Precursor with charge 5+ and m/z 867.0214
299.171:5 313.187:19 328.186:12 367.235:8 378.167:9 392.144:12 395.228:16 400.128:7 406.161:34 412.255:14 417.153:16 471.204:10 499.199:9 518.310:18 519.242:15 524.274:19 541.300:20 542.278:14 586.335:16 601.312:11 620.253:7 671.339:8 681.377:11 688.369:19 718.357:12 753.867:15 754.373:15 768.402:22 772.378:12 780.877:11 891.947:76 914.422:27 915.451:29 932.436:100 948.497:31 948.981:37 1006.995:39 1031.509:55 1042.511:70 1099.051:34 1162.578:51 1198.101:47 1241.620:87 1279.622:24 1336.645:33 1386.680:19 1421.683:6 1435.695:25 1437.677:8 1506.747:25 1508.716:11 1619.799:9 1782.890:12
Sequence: QALVEFEDVLGACNAVNYAADNQIYIAGHPAFVNYSTSQK (probable)
Formula: C193H288N50O62S; Calculated monoisotopic mass: 4330.0641 Da; Error: +1.5 ppm; Explained intensity: 65%; Taxon: Mus musculus; Neutral mass: 4330.071 Da
Ion assignments:
313.187: b3
328.186: int. DVL
392.144: int. FED
395.228: b4-NH3
406.161: int. EFE
412.255: b4
524.274: b5-NH3
541.300: b5
671.339: b6-NH3
688.369: b6
718.357: y13++
753.867: y14++
754.373: y14++ isotope
891.947: y16++
914.422: b8-H2O
932.436: b8
948.497: y17++
1031.509: b9
1162.578: y21++
1198.101: y22++
1241.620: y11
1279.622: y23++
1336.645: y24++
1421.683: y26++
1435.695: y13
1506.747: y14
1619.799: y15
1782.890: y16

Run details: The sample was sourced from Mus musculus. Experimental condition: material: nuclear extract; extract: GFP-trap immunoprecipitate. The proteins underwent trypsin digestion. Peptides were fragmented with HCD and the spectra were recorded on Q Exactive HF-X.